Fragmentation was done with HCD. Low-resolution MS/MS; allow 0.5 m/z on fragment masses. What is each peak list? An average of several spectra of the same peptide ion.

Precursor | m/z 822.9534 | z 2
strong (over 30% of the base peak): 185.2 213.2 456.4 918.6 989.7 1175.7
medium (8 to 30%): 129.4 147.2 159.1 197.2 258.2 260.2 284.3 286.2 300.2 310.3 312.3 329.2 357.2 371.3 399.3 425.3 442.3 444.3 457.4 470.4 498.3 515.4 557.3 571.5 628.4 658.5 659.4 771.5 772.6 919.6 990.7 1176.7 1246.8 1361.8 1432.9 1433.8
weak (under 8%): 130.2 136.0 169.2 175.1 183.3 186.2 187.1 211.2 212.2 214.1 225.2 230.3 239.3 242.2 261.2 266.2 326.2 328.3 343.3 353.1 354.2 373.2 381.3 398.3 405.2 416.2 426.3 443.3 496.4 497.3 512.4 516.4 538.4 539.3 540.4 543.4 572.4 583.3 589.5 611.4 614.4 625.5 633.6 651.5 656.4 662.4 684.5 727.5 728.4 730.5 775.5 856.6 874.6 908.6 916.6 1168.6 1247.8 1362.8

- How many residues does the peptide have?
  Residue count: 15.

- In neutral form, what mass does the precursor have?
  The neutral mass is 1643.892 Da, from (m/z − 1.00728) × 2.

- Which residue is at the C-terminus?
  Residue: lysine (K).

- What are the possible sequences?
  #1 LVADAWAFLSDPVLK (confidence 99%)

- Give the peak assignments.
  y1 147.2
y2 260.2
y4 456.4
y5 571.5
y6 658.5
y7 771.5
y8 918.6
y9 989.7
y10 1175.7
y11 1246.8
y12 1361.8
y13 1432.9
b2 213.2
b3 284.3
b4 399.3
b5 470.4
b6 656.4
b7 727.5
b8 874.6
y2-H2O 242.2
b3-H2O 266.2
b4-H2O 381.3
b8-H2O 856.6
a2 185.2
a4 371.3
a5 442.3
a6 628.4
imm. W 159.1
y4 M+1 457.4
y5 M+1 572.4
y6 M+1 659.4
b7 M+1 728.4
y7 M+1 772.6
y8 M+1 919.6
y9 M+1 990.7
y10 M+1 1176.7
y11 M+1 1247.8
y12 M+1 1362.8
y13 M+1 1433.8